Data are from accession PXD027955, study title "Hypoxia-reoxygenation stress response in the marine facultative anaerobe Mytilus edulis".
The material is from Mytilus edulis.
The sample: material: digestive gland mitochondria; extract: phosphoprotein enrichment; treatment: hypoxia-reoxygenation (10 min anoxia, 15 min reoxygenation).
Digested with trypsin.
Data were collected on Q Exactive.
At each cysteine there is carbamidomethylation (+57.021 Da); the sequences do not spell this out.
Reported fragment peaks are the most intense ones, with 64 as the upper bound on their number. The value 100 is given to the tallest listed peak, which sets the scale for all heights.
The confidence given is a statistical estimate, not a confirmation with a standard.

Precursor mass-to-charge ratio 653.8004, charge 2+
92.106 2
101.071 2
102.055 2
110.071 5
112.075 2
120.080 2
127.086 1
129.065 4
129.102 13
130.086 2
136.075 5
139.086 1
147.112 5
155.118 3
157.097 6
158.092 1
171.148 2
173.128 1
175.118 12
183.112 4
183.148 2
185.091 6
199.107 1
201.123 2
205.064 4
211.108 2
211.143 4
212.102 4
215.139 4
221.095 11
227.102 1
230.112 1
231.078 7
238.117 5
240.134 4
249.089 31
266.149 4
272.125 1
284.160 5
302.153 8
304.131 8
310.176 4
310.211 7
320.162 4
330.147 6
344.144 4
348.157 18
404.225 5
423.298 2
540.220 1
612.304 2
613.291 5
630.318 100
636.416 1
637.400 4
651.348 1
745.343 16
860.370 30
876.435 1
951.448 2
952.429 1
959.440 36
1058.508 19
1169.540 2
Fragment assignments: [(630.32, "y5"), (959.44, "y8"), (249.09, "b2"), (860.37, "y7"), (1058.51, "y9"), (348.16, "b3"), (745.34, "y6"), (175.12, "y1"), (221.10, "a2"), (231.08, "b2-H2O"), (330.15, "b3-H2O"), (185.09, "b2-CH4SO"), (404.23, "y3"), (613.29, "y5-NH3"), (284.16, "b3-CH4SO"), (183.11, "int TV-H2O"), (212.10, "int TQ-H2O"), (320.16, "a3"), (612.30, "y5-H2O"), (101.07, "immonium Q"), (102.06, "immonium E"), (201.12, "int TV"), (227.10, "int PE"), (173.13, "int TV-CO"), (199.11, "int PE-CO"), (158.09, "y1-NH3"), (230.11, "int TQ")]
Peptide matches:
* M[Oxidation]TVVDDPETQR, 99%
Mods: oxidation on M1 | Precursor mass error: -0.6 ppm | Bond coverage: 7 of 10 | Species: Mytilus edulis | Precursor neutral mass: 1305.586 Da